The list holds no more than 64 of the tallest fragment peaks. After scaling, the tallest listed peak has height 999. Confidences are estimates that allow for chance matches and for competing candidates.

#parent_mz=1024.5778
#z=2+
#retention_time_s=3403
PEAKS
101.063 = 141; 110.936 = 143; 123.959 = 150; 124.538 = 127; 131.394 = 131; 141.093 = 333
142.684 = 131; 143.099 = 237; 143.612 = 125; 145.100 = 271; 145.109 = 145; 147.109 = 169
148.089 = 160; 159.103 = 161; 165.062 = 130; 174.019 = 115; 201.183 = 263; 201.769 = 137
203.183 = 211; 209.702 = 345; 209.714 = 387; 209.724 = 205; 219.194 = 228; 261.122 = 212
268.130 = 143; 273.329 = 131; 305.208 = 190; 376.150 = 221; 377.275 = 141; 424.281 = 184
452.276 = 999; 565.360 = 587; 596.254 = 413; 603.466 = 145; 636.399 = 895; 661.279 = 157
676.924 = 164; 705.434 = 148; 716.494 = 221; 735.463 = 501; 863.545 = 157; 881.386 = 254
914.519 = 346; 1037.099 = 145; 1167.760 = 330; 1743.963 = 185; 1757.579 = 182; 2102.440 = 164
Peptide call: (itraq8)-FLAVK(itraq8)PSTPYDTT
P(correct): 0.99
Other contenders: none found
PTMs: an iTRAQ 8-plex tag on the N-terminus and an iTRAQ 8-plex tag on K5; Formula: C81[13C]14H150N20[15N]2O27; Bond coverage: 7 of 12; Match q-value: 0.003; Order taken from the database: P6-T8, P9-D11
Peak annotations: y(5) 596.25 | y(8) 881.39 | b(1) 452.28 | b(2) 565.36 | b(3) 636.40 | b(4) 735.46 | b(5) 1167.76 | b(11)(2+) 914.52 | a(1) 424.28 | PYD internal 376.15 | PSTPYD internal 661.28 | LAVK(itraq8) internal 716.49 | intact tag 305.21

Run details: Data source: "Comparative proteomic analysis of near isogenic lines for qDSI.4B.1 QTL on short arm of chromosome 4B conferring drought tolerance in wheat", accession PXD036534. Biological source: Triticum aestivum. Near-isogenic wheat lines differing at the drought tolerance QTL qDSI.4B.1 on chromosome 4BS (tolerant versus susceptible isolines) were grown under well-watered or drought stress conditions, and flag leaves were sampled 7 days after anthesis. Leaf proteomes were compared by iTRAQ 8-plex labelling to find proteins behind the tolerance, with three biological replicates. Sample details: strain: near-isogenic line pair qDSI.4B.1-8; material: flag leaf; time: 7 days after anthesis; fraction: 8. Proteolysis: trypsin. The experiment used Q Exactive HF as its mass spectrometer.